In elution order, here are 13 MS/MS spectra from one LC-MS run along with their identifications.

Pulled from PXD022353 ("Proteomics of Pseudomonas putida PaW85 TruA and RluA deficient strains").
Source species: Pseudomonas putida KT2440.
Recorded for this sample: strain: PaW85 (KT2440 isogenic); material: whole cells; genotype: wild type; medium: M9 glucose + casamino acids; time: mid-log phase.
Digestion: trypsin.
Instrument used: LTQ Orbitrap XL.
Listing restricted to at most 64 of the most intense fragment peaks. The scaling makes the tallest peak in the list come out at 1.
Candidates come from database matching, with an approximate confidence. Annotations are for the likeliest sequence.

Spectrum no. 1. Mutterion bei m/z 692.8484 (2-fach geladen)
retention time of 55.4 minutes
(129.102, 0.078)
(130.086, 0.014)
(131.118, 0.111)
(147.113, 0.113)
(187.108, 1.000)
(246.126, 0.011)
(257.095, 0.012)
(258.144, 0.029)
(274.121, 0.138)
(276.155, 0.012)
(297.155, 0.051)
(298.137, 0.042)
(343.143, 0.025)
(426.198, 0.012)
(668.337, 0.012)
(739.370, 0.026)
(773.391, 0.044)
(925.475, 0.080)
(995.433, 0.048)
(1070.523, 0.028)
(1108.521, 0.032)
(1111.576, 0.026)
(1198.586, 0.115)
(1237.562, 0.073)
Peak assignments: y2 +PA = 187.11, y9 = 925.48, y11 +SV = 1111.58, b2 +LC[+57.0215] = 274.12, b7 = 773.39, b10 +PAE = 1070.52, b11 +Q = 1198.59, y3-H2O = 297.16, y3-NH3 = 298.14, y4-H2O = 426.20, b3-H2O = 343.14, a2 = 246.13, internal SVA = 258.14
Peptide candidates:
* LC[+57.0215]SVAKNPAEQPA (0.90)
Mods: carbamidomethylation on C2; Monoisotopic mass: 1383.6816 Da; Cleavages seen: 5 of 12; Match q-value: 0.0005; Protein match: Oxidative and nitrosative stress transcriptional dual regulator (oxyR, Q88C74); Species: Pseudomonas putida

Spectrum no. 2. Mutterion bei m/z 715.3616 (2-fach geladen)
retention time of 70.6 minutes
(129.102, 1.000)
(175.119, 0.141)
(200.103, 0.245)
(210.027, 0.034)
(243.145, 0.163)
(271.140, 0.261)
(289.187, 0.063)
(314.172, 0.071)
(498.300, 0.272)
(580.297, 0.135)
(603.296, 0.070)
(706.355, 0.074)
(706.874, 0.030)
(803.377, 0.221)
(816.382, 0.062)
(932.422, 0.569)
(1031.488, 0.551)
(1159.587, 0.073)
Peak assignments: y1 +R = 175.12, y4 +WNQ = 603.30, y6 +AE = 803.38, y7 +E = 932.42, y8 +V = 1031.49, y9 +K = 1159.59, y9²⁺ = 580.30, b3 +AAG = 200.10, b4 +A = 271.14, b6 +KV = 498.30, a4 = 243.15, precursor-H2O²⁺ = 706.36
Peptide candidates:
* AAGAKVEAEWNQR (0.99)
Mods: none; Monoisotopic mass: 1428.7110 Da; Cleavages seen: 7 of 12; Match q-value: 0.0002; Protein match: Transketolase (tktA, Q88D62); Species: Pseudomonas putida

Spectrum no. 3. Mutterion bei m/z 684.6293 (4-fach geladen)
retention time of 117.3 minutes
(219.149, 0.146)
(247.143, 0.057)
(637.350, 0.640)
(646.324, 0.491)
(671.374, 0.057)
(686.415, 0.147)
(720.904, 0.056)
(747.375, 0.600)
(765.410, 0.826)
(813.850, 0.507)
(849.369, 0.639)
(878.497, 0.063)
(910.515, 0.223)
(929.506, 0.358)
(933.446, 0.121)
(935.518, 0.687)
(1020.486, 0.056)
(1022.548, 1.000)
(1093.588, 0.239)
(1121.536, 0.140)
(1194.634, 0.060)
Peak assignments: y5 = 637.35, y6 +Q = 765.41, y7 +L = 878.50, y8 +G = 935.52, y9 +S = 1022.55, y10 +A = 1093.59, y11 +T = 1194.63, b12²⁺ = 671.37, b13²⁺ +V = 720.90, b18²⁺ = 929.51
Peptide candidates:
* KFLEENAKKPGVVTTASGLQYEVVK (0.90)
Mods: none; Monoisotopic mass: 2734.4905 Da; Cleavages seen: 9 of 24; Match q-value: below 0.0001; Protein match: Peptidyl-prolyl cis-trans isomerase (fklB-II, Q88M60); Species: Pseudomonas putida

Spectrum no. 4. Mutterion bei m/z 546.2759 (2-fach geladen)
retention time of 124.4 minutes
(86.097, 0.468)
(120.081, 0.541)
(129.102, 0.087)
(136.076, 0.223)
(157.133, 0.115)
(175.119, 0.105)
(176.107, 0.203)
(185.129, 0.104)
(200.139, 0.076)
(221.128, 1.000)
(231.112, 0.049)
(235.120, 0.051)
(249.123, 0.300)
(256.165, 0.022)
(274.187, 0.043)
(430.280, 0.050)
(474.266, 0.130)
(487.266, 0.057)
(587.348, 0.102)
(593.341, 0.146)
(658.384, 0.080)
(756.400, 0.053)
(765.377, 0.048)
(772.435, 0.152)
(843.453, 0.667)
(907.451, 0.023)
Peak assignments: y1 +R = 175.12, y4 +AAL = 430.28, y5 +Y = 593.34, y6 +Y = 756.40, y7 +S = 843.45, b2 +FT = 249.12, b2-H2O = 231.11, a2 = 221.13, internal AL-CO = 157.13, internal AL = 185.13, internal AAL = 256.17, imm. L/I = 86.10, imm. F = 120.08, imm. Y = 136.08
Peptide candidates:
* FTSYYAALR (0.90)
Mods: none; Monoisotopic mass: 1090.5447 Da; Cleavages seen: 5 of 8; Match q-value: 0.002; Protein match: Glutathione S-transferase family protein (PP_3742, Q88GI1); Species: Pseudomonas putida
Likely co-fragmented peptide: TFANAIAEVR, 2+, precursor 546.29. Ions: y2 = 274.19, y4 = 474.27, y5 = 587.35, y6 = 658.38, y7 = 772.44

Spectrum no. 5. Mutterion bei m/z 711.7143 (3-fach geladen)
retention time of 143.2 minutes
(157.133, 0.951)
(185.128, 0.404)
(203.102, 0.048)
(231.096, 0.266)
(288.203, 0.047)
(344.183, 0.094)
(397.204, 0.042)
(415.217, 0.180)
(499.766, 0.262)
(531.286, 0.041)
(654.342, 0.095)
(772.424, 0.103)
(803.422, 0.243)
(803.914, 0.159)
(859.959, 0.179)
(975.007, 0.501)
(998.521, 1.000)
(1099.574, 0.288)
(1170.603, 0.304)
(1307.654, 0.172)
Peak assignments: y2 +LR = 288.20, y4 +NE = 531.29, y6 +QL = 772.42, y8 +PE = 998.52, y8²⁺ = 499.77, y9 +T = 1099.57, y10 +A = 1170.60, y11 +H = 1307.65, y11²⁺ = 654.34, y14²⁺ +AVQ = 803.42, y15²⁺ +L = 859.96, y17²⁺ +TE = 975.01, b2 +AI = 185.13, b4 +TE = 415.22, b4-H2O = 397.20, a2 = 157.13, internal TE-CO = 203.10, internal TE = 231.10, internal ITE = 344.18
Peptide candidates:
* AITELAVQHATPEQLNELR (0.99)
Mods: none; Monoisotopic mass: 2132.1226 Da; Cleavages seen: 10 of 18; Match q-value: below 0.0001; Protein match: Transcriptional regulator, GntR family (PP_4283, Q88F16); Species: Pseudomonas putida

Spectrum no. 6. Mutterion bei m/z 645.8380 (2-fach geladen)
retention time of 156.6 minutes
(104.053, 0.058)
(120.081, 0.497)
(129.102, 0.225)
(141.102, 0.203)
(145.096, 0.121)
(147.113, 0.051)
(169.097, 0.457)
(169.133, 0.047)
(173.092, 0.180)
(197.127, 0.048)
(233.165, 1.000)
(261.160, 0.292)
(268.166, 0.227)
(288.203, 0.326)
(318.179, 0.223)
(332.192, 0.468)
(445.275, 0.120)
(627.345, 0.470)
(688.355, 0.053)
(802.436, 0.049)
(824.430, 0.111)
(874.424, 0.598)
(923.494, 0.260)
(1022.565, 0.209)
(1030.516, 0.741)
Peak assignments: y2 +LR = 288.20, y6 = 688.36, y8 +GE = 874.42, y10 +GV = 1030.52, b2 +FI = 261.16, b3 +G = 318.18, a2 = 233.17, imm. F = 120.08
Peptide candidates:
* FIGVGEGIDDLR (0.90)
Mods: none; Monoisotopic mass: 1289.6616 Da; Cleavages seen: 5 of 11; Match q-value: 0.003; Protein match: Signal recognition particle receptor FtsY (ftsY, Q88CR9); Species: Pseudomonas putida
Likely co-fragmented peptide: APVVVSQIWYK, 2+, precursor 645.37. Ions: y1 = 147.11, b2 = 169.10, b3 = 268.17, y6 = 824.43, y7 = 923.49, y8 = 1022.57

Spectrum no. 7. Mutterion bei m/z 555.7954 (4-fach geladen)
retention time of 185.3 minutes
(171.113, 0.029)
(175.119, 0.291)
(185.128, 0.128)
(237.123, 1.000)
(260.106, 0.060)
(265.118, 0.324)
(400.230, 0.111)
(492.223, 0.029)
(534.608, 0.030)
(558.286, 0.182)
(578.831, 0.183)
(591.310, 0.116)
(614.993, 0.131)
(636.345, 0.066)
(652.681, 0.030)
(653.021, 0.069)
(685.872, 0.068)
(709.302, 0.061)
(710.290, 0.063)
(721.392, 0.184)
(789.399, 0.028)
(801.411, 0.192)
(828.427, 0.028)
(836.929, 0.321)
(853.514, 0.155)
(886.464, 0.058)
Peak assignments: y1 +R = 175.12, y9²⁺ = 578.83, y10²⁺ +D = 636.35, y11²⁺ +V = 685.87, y12²⁺ +A = 721.39, y13²⁺ +C[+57.0215] = 801.41, y13³⁺ = 534.61, y14²⁺ +A = 836.93, y14³⁺ = 558.29, y15²⁺ +V = 886.46, y15³⁺ = 591.31, y16³⁺ +A = 614.99, y17³⁺ +L = 652.68, b2 +TY = 265.12, y14-NH3²⁺ = 828.43, a2 = 237.12, internal AV = 171.11, internal LA = 185.13, y17³⁺ isotope = 653.02
Peptide candidates:
* TYLAVAC[+57.0215]AVDALEREQVRR (0.99)
Mods: carbamidomethylation on C7; Monoisotopic mass: 2219.1481 Da; Cleavages seen: 10 of 18; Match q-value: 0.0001; Protein match: PhoH-like protein (ybeZ, Q88DN7); Species: Pseudomonas putida

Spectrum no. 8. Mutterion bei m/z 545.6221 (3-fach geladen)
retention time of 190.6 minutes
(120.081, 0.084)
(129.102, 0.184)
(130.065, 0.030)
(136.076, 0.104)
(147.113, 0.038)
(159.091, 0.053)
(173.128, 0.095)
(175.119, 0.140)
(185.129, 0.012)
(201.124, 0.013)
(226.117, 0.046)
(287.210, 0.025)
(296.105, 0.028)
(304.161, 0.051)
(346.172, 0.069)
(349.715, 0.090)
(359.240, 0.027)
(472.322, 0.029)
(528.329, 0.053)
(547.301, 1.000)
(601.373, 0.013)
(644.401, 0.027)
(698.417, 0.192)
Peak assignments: y1 +R = 175.12, y3 +LA = 359.24, y4 +L = 472.32, y5 +E = 601.37, y6 +P = 698.42, y6²⁺ = 349.72, imm. F = 120.08, imm. Y = 136.08
Peptide candidates:
* YQGFVDAGVPELLAR (0.90)
Mods: none; Monoisotopic mass: 1633.8464 Da; Cleavages seen: 5 of 14; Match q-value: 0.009; Protein match: NAD-specific glutamate dehydrogenase (gdhB, Q88L55); Species: Pseudomonas putida

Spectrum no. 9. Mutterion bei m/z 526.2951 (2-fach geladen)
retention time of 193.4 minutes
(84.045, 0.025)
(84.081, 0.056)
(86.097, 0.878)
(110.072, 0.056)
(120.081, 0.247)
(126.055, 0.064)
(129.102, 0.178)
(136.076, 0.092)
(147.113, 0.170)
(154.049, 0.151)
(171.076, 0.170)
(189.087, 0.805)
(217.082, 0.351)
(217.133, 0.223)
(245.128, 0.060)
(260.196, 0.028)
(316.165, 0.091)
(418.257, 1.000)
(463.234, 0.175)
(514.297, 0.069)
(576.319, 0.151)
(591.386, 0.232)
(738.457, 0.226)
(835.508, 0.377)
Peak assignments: y1 +K = 147.11, y2 +L = 260.20, y5 +AFI = 591.39, y6 +F = 738.46, y7 +P = 835.51, y7²⁺ = 418.26, b2 +SE = 217.08, y1-H2O = 129.10, a2 = 189.09, internal PF-CO = 217.13, internal PF = 245.13, internal PFA = 316.17, internal PFAF = 463.23, internal PFAFI = 576.32, imm. E-H2O = 84.05, imm. K-NH3 = 84.08, imm. L/I = 86.10, imm. F = 120.08
Peptide candidates:
* SEPFAFILK (0.99)
Mods: none; Monoisotopic mass: 1050.5750 Da; Cleavages seen: 5 of 8; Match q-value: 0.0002; Protein match: ABM domain-containing protein (PP_4662, Q88E06); Species: Pseudomonas putida

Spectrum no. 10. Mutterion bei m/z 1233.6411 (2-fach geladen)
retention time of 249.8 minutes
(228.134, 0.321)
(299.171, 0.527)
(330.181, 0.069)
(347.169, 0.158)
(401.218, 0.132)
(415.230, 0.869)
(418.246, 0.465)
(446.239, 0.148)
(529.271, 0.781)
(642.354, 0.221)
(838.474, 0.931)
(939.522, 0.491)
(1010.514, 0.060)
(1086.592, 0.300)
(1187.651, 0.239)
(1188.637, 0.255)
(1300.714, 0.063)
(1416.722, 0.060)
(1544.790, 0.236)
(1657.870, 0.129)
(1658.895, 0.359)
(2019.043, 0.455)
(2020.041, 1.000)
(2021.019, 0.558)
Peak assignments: y4 = 415.23, y5 +N = 529.27, y6 +I = 642.35, y8 +PV = 838.47, y9 +T = 939.52, y10 +F = 1086.59, y12 +LT = 1300.71, y14 +ED = 1544.79, y15 +L = 1657.87, b3 +AGV = 228.13, b4 +A = 299.17
Peptide candidates:
* AGVAYPSYLEDLTFTPVINPNGK (0.90)
Mods: none; Monoisotopic mass: 2465.2478 Da; Cleavages seen: 11 of 22; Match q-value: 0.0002

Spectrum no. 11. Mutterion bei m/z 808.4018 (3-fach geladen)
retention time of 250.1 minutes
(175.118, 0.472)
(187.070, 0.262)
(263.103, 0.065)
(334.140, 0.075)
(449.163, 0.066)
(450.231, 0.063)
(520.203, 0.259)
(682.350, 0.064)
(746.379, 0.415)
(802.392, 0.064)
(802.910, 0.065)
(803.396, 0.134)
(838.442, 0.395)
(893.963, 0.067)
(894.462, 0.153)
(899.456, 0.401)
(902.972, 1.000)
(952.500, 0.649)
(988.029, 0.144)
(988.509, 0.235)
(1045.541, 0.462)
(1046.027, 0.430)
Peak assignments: y1 +R = 175.12, y11²⁺ = 682.35, y12²⁺ +Q = 746.38, y14²⁺ +AL = 838.44, y15²⁺ +E = 902.97, y16²⁺ +V = 952.50, y17²⁺ +A = 988.03, y18²⁺ +D = 1045.54, b2 +DA = 187.07, b3 +F = 334.14, b4 +D = 449.16, b5 +A = 520.20, y15-H2O²⁺ = 893.96, y15-NH3²⁺ = 894.46, precursor-H2O³⁺ = 802.39, internal FD = 263.10
Peptide candidates:
* DAFDAVEALQGEVYRELEGRR (0.90)
Mods: none; Monoisotopic mass: 2422.1877 Da; Cleavages seen: 9 of 20; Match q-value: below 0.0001; Protein match: Lipopolysaccharide core heptose(I) kinase (waaP, Q88QZ0); Species: Pseudomonas putida

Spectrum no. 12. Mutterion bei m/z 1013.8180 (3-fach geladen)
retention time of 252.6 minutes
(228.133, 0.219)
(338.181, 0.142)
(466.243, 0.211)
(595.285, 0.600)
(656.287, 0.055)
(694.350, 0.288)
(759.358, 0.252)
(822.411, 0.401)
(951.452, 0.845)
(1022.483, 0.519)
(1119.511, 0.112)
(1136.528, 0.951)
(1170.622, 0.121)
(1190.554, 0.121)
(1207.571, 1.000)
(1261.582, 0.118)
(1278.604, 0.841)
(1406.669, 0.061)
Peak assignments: y2 +YR = 338.18, y3 +Q = 466.24, y4 +E = 595.29, y5 +V = 694.35, y6 +Q = 822.41, y7 +E = 951.45, y8 +A = 1022.48, y9 +N = 1136.53, y10 +A = 1207.57, y11 +A = 1278.60, y25²⁺ = 1406.67, b2 +QV = 228.13, b14²⁺ = 759.36, y9-NH3 = 1119.51, y10-NH3 = 1190.55, y11-NH3 = 1261.58, b7-NH3 = 656.29
Peptide candidates:
* QVTDTGAIDKMLDEMLAANAEQVEQYR (0.90)
Mods: none; Monoisotopic mass: 3038.4325 Da; Cleavages seen: 12 of 26; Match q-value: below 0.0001; Protein match: Aspartyl/glutamyl-tRNA(Asn/Gln) amidotransferase subunit B (gatB, Q88PC0); Species: Pseudomonas putida

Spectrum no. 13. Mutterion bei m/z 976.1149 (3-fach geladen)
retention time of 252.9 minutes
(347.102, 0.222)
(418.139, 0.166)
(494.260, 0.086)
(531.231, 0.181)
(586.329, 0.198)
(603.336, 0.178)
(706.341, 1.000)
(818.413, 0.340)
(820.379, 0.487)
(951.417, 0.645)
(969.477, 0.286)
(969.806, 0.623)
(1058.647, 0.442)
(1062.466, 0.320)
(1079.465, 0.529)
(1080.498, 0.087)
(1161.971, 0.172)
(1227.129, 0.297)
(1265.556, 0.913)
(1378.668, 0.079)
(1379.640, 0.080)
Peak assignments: y4 = 494.26, y6 +PD = 706.34, y7 +N = 820.38, y8 +M = 951.42, y9 +Q = 1079.47, y10 +W = 1265.56, y11 +L = 1378.67, b3 +AC[+57.0215]D = 347.10, b4 +A = 418.14, b5 +L = 531.23, y9-NH3 = 1062.47
Peptide candidates:
* AC[+57.0215]DALQSFSPELTQLWQMNPDFAEK (0.90)
Mods: carbamidomethylation on C2; Monoisotopic mass: 2925.3313 Da; Cleavages seen: 10 of 24; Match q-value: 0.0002; Protein match: TonB-dependent receptor (PP_4171, Q88FC7); Species: Pseudomonas putida